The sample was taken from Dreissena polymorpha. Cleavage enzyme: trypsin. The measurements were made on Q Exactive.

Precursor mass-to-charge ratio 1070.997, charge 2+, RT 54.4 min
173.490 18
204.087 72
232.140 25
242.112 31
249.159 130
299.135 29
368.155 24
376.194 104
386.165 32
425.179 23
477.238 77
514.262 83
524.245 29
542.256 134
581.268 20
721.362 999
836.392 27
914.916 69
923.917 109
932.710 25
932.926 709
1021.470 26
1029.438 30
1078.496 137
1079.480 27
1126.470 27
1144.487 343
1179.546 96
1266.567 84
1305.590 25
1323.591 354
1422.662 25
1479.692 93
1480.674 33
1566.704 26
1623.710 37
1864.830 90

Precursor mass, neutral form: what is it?
Result 2139.979 Da; calc: (m/z − 1.00728) × 2.

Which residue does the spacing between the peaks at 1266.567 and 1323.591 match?
The gap is 57.024, which matches glycine (G), residue mass 57.021.

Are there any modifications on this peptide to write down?
Negative.

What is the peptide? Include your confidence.
YIPGSGSGVGSTGGGADPFTGSGR
Confidence: near certain

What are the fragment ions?
y7 (721.36); y22++ (932.93); y15 (1323.59); y12 (1078.50); a2 (249.16); y22-H2O++ (923.92); y4 (376.19); y13 (1179.55); y17 (1479.69); y22 (1864.83); y14 (1266.57); y5 (477.24); y19 (1623.71); int(PGSGS) (386.17); int(PGS) (242.11); int(PGSG) (299.14); y8 (836.39); y18 (1566.70); y11 (1021.47); b16 (1305.59); y2 (232.14); y16 (1422.66); y13-H2O++ (581.27)

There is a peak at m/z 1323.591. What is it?
m/z 1323.591 is identified as y15, representing the last 15 residues (GSTGGGADPFTGSGR), charge 1+.